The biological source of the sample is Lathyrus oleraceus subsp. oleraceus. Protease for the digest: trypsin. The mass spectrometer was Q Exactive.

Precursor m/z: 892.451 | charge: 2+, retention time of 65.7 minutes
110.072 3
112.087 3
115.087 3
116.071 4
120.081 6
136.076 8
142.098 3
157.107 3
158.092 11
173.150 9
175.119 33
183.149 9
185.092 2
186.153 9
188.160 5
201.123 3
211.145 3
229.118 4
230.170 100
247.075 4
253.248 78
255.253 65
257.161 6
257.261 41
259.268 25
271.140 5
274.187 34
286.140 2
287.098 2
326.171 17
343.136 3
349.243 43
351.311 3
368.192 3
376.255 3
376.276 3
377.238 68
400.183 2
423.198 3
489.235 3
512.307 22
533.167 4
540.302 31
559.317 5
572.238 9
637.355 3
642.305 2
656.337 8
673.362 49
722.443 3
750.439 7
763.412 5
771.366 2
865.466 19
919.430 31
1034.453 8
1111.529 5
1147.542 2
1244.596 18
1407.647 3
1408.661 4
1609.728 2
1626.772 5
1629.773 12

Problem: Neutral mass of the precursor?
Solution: 1782.887 Da = 2 × (m/z − 1.00728).

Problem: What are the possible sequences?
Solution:
* (+229.16)-FYPIDMDNGVEVR | 99%

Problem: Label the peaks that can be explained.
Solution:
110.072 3 unknown
112.087 3 imm(R-NH3)
115.087 3 unknown
116.071 4 unknown
120.081 6 imm(F)
136.076 8 imm(Y)
142.098 3 unknown
157.107 3 y1-H2O
158.092 11 y1-NH3
173.150 9 unknown
175.119 33 y1
183.149 9 int(PI-CO)
185.092 2 unknown
186.153 9 unknown
188.160 5 unknown
201.123 3 int(ID-CO)
211.145 3 int(PI)
229.118 4 int(ID)
230.170 100 whole tag
247.075 4 int(DM)
253.248 78 unknown
255.253 65 unknown
257.161 6 y2-NH3
257.261 41 unknown
259.268 25 unknown
271.140 5 int(NGV)
274.187 34 y2
286.140 2 int(GVE)
287.098 2 int(DNG)
326.171 17 int(PID)
343.136 3 unknown
349.243 43 a1
351.311 3 unknown
368.192 3 unknown
376.255 3 unknown
376.276 3 unknown
377.238 68 b1
400.183 2 int(NGVE)
423.198 3 unknown
489.235 3 int(YPID)
512.307 22 a2
533.167 4 unknown
540.302 31 b2
559.317 5 y5
572.238 9 int(PIDMD)
637.355 3 b3
642.305 2 unknown
656.337 8 y6-NH3
673.362 49 y6
722.443 3 a4
750.439 7 b4
763.412 5 unknown
771.366 2 y7-NH3
865.466 19 b5
919.430 31 y8
1034.453 8 y9
1111.529 5 b7
1147.542 2 y10
1244.596 18 y11
1407.647 3 y12
1408.661 4 y12 13C
1609.728 2 unknown
1626.772 5 unknown
1629.773 12 unknown

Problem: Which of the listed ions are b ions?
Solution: b1, b2, b3, b4, b5 and b7.